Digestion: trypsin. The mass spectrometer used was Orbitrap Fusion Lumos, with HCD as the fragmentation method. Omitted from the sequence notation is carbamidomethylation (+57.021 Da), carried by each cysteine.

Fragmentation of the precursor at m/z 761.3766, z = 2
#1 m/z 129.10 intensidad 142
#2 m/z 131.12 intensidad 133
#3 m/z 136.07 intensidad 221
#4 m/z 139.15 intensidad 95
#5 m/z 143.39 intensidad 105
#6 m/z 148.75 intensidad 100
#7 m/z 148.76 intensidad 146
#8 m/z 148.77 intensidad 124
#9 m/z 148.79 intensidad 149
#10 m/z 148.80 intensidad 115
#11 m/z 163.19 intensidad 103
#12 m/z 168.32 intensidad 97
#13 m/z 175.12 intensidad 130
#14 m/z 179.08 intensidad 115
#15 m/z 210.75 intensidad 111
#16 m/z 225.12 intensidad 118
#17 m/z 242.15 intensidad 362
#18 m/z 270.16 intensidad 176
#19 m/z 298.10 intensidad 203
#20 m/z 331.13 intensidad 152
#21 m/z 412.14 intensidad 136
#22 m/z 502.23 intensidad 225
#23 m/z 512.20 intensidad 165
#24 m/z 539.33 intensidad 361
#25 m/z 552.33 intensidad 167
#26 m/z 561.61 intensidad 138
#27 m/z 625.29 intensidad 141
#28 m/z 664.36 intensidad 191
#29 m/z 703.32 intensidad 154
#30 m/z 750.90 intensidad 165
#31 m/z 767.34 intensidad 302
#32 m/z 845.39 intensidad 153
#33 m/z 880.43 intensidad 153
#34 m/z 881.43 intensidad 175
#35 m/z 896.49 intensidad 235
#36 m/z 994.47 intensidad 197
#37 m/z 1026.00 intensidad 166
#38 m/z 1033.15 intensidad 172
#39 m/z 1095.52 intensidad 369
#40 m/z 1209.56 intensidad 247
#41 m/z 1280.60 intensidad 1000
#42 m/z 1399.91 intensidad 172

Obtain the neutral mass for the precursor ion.
1520.739 Da. Working: subtract the proton mass 1.00728 from the m/z, then multiply by 2.

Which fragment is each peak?
Y immonium 136.07, y1 175.12, b2-NH3 225.12, b2 242.15, b6-NH3 625.29, y5 767.34, y6 880.43, y7 994.47, y8 1095.52, y9 1209.56, y10 1280.60

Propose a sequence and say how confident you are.
LQANTNLWNEYR (prob. 0.99)

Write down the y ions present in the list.
y1, y5, y6, y7, y8, y9 and y10.

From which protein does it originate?
EPM2A-interacting protein 1 (EPM2AIP1, Q7L775), residues 510 to 521.

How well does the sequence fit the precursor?
Expected m/z 761.3759; deviation +1.0 ppm.